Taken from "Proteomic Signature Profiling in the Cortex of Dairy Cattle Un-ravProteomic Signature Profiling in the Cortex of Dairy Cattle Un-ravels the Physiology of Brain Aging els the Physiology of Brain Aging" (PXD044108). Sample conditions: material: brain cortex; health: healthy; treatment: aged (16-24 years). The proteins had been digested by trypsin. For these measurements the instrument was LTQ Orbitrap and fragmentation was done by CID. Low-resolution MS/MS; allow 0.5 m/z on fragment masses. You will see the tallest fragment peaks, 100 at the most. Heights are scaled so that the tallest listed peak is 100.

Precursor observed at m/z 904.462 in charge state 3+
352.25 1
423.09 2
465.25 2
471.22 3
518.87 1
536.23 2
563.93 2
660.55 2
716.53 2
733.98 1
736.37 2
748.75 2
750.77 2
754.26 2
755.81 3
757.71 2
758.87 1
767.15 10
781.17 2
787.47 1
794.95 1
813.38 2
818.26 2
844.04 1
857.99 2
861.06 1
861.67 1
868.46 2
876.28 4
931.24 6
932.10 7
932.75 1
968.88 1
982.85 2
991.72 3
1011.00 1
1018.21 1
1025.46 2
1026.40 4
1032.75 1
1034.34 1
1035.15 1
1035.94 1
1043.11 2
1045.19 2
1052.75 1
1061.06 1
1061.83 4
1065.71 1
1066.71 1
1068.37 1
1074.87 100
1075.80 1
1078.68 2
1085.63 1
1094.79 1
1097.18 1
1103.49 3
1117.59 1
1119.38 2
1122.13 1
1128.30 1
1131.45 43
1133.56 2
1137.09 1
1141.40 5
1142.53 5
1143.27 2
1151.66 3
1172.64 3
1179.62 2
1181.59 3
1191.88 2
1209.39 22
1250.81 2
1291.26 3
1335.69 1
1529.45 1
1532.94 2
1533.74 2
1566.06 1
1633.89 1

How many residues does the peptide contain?
Number of residues: 24.

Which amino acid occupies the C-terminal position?
That is lysine (K).

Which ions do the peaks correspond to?
991.72 y9 | 767.15 y14^2+ | 876.28 y16^2+ +AF | 1026.40 y18^2+ +WN | 1074.87 y19^2+ +P | 1131.45 y20^2+ +L | 1209.39 y22^2+ +GV | 1133.56 y10-H2O

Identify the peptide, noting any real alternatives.
MYGVLPWNAFPGKVC(cam)GSNLLSIC(cam)K
P(correct): 99%

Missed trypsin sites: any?
1, after K13.

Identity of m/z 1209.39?
m/z 1209.39, ion y22^2+, the last 22 residues (GVLPWNAFPGKVCGSNLLSICK), charge 2+.